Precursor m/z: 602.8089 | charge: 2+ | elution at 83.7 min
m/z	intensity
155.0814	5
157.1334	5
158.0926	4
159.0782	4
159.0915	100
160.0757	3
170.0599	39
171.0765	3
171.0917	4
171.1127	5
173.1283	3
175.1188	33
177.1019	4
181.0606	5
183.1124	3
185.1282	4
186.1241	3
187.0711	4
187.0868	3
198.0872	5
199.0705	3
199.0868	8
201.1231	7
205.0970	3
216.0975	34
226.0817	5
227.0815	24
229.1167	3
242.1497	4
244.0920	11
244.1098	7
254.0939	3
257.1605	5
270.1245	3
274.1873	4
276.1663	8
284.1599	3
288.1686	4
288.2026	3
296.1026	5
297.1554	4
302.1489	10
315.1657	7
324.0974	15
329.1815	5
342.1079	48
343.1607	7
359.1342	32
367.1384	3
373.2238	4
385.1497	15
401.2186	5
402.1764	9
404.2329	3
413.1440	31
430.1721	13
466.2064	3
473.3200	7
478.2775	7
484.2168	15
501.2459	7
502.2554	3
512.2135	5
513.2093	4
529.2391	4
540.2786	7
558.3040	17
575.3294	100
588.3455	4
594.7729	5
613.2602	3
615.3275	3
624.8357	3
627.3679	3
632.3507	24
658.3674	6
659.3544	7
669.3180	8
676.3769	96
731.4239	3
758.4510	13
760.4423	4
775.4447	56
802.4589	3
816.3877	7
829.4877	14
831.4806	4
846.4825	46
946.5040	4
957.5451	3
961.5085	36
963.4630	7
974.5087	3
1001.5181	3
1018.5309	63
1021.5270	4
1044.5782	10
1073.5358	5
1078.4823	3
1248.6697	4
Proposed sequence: WGDAVTPGFVR, confident, 99%
Theoretical neutral mass: 1203.6037 Da
Cleavages seen: 9 of 10
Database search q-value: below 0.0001
Protein match: Cys/Met metabolism PLP-dependent enzyme family protein (SPO3344, Q5LN68)
Position in protein: 329-339
Taxon: Ruegeria pomeroyi
Order not fixed by the main ion series: G8-F9
Peak identities: {"internal-PG": 155.0814, "y1-17": 158.0926, "internal-DA-28": 159.0782, "immonium W": 159.0915, "internal-AV": 171.1127, "internal-VT-28": 173.1283, "y1": 175.1188, "internal-GF-28": 177.1019, "internal-VT-18": 183.1124, "internal-DA": 187.0711, "internal-VT": 201.1231, "internal-GF": 205.0970, "internal-GDA": 244.0920, "b2": 244.1098, "y2-17": 257.1605, "y2": 274.1873, "y5^2+": 288.1686, "internal-PGF": 302.1489, "internal-GDAV": 343.1607, "b3": 359.1342, "internal-PGFV": 401.2186, "a4": 402.1764, "y3-17": 404.2329, "b4": 430.1721, "y4": 478.2775, "a5": 501.2459, "b5": 529.2391, "y5-17": 558.3040, "y5": 575.3294, "y6-18": 658.3674, "y6-17": 659.3544, "y6": 676.3769, "y7": 775.4447, "y8": 846.4825, "y9": 961.5085, "y10": 1018.5309}
Probable second peptide in the scan: TNIAGVGFSQAGLDAVKR/3 at m/z 601.99, with b2 216.0975, b3 329.1815, y4 473.3200, y5 588.3455, y7 758.4510, y8 829.4877, y9 957.5451, y10 1044.5782, y12 1248.6697

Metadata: Species in the dataset: Alteromonas macleodii and Ruegeria pomeroyi DSS-3. Recorded for this sample: strain: DSS-3; material: cells; medium: glucose + acetate. The sample was digested using trypsin. Instrument used: Orbitrap Fusion.